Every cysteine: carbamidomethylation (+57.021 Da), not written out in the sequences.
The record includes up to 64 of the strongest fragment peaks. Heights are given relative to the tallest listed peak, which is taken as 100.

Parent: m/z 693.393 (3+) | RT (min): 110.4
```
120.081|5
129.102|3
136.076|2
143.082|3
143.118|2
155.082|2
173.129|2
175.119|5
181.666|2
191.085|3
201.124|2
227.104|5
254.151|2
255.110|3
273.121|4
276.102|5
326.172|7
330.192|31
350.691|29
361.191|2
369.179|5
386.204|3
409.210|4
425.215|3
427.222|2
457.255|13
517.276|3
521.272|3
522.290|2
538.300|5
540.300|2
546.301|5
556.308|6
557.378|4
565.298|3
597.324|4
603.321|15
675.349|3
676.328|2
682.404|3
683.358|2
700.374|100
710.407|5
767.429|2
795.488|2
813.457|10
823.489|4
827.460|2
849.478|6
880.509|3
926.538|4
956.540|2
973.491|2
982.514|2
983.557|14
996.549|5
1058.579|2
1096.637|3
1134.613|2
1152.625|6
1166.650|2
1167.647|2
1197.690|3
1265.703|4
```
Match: GSQLGLPEVTLGLLPGGGGVTR [secure, 99%]
Monoisotopic mass: 2077.1532 Da | Explained intensity: 65% | Cleavages seen: 12 of 21 | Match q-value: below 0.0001 | Protein: Probable fatty oxidation protein FadB (fadB, O53872) | Residues: 134-155 | Neutral mass: 2077.157 Da
Peak annotations:
700.374  y8
350.691  y8(2+)
603.321  y7
983.557  y11
813.457  y9
326.172  internal-PEV
556.308  b6
1152.625  b12
227.104  internal-PE
369.179  b4-17
546.301  y6
538.300  b6-18
175.119  y1
1265.703  b13
926.538  y10
597.324  internal-PEVTLG
273.121  b3
386.204  b4
1197.690  y13
1096.637  y12
425.215  b5-18
255.110  b3-18
173.129  internal-VT-28
982.514  b10
427.222  internal-PEVT
1134.613  b12-18
540.300  internal-PEVTL
155.082  internal-PG
201.124  internal-VT
683.358  y8-17

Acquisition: Organism: Mycobacterium tuberculosis H37Rv. The sample was digested using trypsin. The mass spectrometer used for acquisition was Orbitrap Eclipse.